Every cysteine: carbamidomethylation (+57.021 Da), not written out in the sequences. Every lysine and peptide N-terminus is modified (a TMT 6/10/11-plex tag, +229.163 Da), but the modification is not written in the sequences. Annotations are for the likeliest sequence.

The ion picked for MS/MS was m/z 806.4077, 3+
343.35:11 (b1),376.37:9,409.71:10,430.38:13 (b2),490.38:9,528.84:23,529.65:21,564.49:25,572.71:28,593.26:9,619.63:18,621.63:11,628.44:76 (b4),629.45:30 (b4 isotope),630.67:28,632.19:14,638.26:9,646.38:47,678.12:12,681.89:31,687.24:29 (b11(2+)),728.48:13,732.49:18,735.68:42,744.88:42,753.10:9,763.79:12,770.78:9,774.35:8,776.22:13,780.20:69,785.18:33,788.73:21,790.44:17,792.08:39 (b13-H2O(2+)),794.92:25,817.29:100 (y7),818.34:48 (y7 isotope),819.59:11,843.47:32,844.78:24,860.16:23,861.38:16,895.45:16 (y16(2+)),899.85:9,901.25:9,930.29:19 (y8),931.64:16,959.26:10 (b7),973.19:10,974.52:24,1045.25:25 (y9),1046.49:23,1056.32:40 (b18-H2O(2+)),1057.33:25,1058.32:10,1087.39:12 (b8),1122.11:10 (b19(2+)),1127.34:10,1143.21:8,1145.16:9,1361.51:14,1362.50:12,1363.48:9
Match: LSPTPSM[Oxidation]QDGLDLPSETDLR
Confidence: probable, 90%
Mods: oxidation on M7
Chemical formula: C99[13C]4H170N25[15N]O38S
Monoisotopic mass: 2416.1995 Da
Backbone bonds with an ion: 9 of 19
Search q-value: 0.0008
From protein: Cyclin-L1 (CCNL1, Q9UK58)
Neutral mass: 2416.201 Da

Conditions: Taxon: Homo sapiens. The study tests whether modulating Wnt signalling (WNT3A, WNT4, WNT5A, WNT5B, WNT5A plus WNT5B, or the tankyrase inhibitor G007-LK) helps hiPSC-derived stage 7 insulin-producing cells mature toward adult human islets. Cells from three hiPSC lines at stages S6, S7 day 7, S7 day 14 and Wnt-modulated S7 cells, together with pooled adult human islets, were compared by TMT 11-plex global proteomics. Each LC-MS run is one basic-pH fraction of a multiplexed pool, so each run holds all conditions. Conditions of this sample: run type: fraction series; material: hiPSC-derived pancreatic endocrine cells and adult pancreatic islets (mixed in TMT pool); extract: basic pH reversed-phase peptide fraction. The sample was digested using trypsin. Data were collected with CID fragmentation on Orbitrap Fusion. Expect fragment mass errors of up to 0.5 m/z.